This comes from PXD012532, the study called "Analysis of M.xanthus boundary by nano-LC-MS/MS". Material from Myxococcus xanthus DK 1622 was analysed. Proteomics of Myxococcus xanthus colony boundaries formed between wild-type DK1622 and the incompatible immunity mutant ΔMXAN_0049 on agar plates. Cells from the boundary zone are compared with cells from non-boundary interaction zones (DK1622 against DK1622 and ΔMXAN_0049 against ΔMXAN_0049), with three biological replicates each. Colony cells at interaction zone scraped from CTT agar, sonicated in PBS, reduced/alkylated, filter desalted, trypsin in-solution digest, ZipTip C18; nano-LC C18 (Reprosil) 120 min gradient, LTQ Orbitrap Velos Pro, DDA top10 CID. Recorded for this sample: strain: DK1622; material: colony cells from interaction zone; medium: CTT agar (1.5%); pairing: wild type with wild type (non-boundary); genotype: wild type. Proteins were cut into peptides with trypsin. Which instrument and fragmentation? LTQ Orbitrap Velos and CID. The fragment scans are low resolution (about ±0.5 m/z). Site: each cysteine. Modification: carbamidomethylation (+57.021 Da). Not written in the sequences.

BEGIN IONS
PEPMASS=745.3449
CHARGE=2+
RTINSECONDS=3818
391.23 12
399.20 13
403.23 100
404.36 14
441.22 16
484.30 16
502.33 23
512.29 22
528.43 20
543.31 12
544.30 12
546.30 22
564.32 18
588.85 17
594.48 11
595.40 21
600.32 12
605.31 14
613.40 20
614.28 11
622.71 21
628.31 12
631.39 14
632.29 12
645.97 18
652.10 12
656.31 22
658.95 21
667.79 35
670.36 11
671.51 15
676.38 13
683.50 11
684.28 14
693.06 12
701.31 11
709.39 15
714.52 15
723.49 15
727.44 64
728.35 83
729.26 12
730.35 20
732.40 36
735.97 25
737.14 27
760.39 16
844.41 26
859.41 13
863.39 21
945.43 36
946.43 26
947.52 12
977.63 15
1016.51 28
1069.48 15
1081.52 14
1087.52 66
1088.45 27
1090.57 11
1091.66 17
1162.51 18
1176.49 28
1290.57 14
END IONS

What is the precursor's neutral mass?
It comes to 1488.675 Da, via (m/z − 1.00728) × 2.

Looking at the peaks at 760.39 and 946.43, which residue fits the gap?
Between the peaks lies a gap of 186.04, matching tryptophan (W), for which the residue mass is 186.08.

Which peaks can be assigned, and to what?
403.23 = y3; 502.33 = y4; 631.39 = y5; 760.39 = y6; 946.43 = y7; 1162.51 = y9; 1290.57 = y10; 645.97 = y10^2; 544.30 = b5; 730.35 = b6; 859.41 = b7; 1087.52 = b9; 484.30 = y4-18; 1069.48 = b9-18; 404.36 = y3 M+1; 947.52 = y7 M+1; 1088.45 = b9 M+1

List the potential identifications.
AQQTDWEEVPMR, probability 99%

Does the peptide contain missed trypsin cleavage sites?
Missed cleavages: none.

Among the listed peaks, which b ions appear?
b5, b6, b7 and b9.

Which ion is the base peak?
m/z 403.23 corresponds to y3, i.e. the last 3 residues (PMR), charge 1+.

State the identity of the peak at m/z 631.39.
m/z 631.39, ion y5, the last 5 residues (EVPMR), charge 1+.